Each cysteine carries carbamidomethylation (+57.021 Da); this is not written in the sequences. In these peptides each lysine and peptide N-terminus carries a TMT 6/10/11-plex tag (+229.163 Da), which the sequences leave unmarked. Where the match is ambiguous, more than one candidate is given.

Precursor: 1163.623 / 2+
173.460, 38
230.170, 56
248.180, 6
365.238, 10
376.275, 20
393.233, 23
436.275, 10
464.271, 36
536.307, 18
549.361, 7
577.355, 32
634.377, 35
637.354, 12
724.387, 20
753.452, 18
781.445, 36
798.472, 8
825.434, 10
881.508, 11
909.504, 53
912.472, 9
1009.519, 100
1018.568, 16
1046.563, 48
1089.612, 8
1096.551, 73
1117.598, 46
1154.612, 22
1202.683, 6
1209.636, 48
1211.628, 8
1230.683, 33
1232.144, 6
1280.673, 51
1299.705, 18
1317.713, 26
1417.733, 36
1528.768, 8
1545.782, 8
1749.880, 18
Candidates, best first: {"YALGFQHALSPSTSTCK": "high, 99%"}
Intensity explained: 94%
Backbone bonds with an ion: 16 of 16
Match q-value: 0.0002
Source protein: A-kinase anchor protein 4 (AKAP4, Q5JQC9)
Location: 121-137
Peaks accounted for:
* 376.28 = y1
* 536.31 = y2
* 637.35 = y3
* 724.39 = y4
* 825.43 = y5
* 912.47 = y6
* 1009.52 = y7
* 1096.55 = y8
* 1209.64 = y9
* 1280.67 = y10
* 1417.73 = y11
* 1545.78 = y12
* 1749.88 = y14
* 393.23 = b1
* 464.27 = b2
* 577.36 = b3
* 634.38 = b4
* 781.45 = b5
* 909.50 = b6
* 1046.56 = b7
* 1117.60 = b8
* 1230.68 = b9
* 1317.71 = b10
* 1528.77 = y12-NH3
* 1299.71 = b10-H2O
* 365.24 = a1
* 436.28 = a2
* 549.36 = a3
* 753.45 = a5
* 881.51 = a6
* 1018.57 = a7
* 1089.61 = a8
* 1202.68 = a9
* 1154.61 = prec-H2O++
* 230.17 = intact tag

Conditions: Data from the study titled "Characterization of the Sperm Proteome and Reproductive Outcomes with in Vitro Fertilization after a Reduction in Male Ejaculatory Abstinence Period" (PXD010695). This sample is of Homo sapiens origin. The protease used was trypsin. Fragmentation: HCD; instrument: Orbitrap Fusion.